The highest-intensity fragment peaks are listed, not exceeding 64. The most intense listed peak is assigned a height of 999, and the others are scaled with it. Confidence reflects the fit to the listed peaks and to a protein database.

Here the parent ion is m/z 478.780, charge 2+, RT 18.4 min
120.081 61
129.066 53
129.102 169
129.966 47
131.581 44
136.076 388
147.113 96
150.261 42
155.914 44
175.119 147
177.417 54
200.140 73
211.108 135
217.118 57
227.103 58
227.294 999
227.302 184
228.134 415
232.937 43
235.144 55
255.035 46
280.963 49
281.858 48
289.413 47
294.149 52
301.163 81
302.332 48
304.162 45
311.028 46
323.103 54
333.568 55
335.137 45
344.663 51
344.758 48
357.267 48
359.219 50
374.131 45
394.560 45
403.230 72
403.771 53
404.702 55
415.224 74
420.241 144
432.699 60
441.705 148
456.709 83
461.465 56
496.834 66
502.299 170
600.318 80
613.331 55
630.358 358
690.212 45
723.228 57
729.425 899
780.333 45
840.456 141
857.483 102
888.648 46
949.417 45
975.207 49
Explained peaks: 175.119 -> y1; 200.140 -> a2; 211.108 -> b2-NH3; 228.134 -> b2; 304.162 -> y2; 403.230 -> y3; 420.241 -> y7-H2O²⁺; 502.299 -> y4; 613.331 -> y5-NH3; 630.358 -> y5; 729.425 -> y6; 840.456 -> y7-NH3; 857.483 -> y7
Proposed peptides:
1) VQVQVVER (99%)
Modified residues: none | Monoisotopic mass: 955.5451 Da | Protein: Flotillin-1 (FLOT1, O75955) | Protein positions: 254-261 | Species: Homo sapiens | Observed mass: 955.545 Da

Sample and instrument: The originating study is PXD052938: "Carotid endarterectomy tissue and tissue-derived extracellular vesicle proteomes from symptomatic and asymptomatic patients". The sample is from Homo sapiens. Enzymatic digestion was performed using trypsin. The measurements used Orbitrap Exploris 480 as the mass spectrometer and HCD for fragmentation.